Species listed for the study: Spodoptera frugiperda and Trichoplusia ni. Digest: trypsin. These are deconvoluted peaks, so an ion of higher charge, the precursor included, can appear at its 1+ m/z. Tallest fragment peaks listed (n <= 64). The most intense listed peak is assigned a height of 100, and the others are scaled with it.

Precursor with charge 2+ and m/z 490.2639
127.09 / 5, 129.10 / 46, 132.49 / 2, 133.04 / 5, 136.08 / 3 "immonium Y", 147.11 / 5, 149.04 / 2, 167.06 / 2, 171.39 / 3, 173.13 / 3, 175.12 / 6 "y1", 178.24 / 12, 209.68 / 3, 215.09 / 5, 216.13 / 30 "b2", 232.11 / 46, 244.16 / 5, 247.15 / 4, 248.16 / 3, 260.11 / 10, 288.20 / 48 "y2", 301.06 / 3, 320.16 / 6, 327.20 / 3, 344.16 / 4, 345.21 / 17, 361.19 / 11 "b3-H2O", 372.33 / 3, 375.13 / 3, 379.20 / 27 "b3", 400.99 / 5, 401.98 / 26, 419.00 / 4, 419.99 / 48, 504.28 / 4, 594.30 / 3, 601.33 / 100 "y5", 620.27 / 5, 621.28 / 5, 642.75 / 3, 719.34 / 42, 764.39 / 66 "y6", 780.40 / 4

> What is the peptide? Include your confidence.
SKYPTDIR
Certainty: 95%

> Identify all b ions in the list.
b2 and b3.